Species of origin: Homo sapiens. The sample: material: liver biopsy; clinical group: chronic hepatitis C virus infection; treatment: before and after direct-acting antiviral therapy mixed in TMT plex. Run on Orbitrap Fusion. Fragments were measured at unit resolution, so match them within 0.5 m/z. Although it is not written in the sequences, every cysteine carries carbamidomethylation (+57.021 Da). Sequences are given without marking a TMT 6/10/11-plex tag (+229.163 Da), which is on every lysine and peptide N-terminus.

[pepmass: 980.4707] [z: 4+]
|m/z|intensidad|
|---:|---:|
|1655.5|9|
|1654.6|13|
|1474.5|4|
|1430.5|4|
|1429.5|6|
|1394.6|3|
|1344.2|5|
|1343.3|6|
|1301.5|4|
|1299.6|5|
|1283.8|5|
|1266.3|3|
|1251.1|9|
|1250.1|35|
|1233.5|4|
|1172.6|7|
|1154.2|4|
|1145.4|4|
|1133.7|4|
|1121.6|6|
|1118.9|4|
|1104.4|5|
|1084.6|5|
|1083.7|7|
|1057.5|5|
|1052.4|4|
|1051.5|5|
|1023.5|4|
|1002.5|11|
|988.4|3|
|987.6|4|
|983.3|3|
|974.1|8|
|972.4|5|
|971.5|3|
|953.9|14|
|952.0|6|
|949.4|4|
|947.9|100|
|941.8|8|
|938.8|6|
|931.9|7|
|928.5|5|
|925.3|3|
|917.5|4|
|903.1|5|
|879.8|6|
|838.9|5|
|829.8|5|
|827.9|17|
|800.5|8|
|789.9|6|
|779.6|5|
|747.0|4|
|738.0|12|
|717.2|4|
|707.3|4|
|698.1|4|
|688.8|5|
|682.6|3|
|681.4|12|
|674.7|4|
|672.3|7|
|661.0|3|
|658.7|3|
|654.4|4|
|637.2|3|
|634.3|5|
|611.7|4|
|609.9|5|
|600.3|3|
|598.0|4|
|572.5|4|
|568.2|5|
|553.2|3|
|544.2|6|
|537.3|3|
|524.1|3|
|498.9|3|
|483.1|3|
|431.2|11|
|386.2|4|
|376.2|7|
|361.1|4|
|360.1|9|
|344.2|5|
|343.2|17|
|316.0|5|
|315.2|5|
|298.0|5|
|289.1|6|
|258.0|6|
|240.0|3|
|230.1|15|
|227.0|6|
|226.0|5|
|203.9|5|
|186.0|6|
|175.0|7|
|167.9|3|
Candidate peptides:
1. RLSLPNTAWGS[Phospho]PSPEAAGYPGAGAEDEQQQLAANR (60%)
2. RLSLPNTAWGSPS[Phospho]PEAAGYPGAGAEDEQQQLAANR (15%)
3. RLS[Phospho]LPNTAWGSPSPEAAGYPGAGAEDEQQQLAANR (15%)
4. RLSLPNT[Phospho]AWGSPSPEAAGYPGAGAEDEQQQLAANR (10%)
The fragments leave the site open.
Protein match: Protein MTSS 2 (MTSS2, Q765P7) | Protein's organism: Homo sapiens | Observed mass: 3917.854 Da
Assignments, assuming the first: 175.0 is y1 | 289.1 is y2 | 343.2 is y3-NH3 | 360.1 is y3 | 386.2 is b1 | 431.2 is y4 | 544.2 is y5 | 672.3 is y6 | 681.4 is b4-H2O | 682.6 is b4-H2O isotope | 698.1 is b11-H3PO4++ | 738.0 is b11-H2O++ | 789.9 is b13-H3PO4++ | 800.5 is y7 | 827.9 is y16++ | 903.1 is b15-H3PO4++ | 928.5 is y8 | 974.1 is b17-H3PO4++ | 1002.5 is b18-H3PO4++ | 1051.5 is b18++ | 1057.5 is y9 | 1301.5 is y11 | 1394.6 is b11-H3PO4 | 1654.6 is y16 | 1655.5 is y16 isotope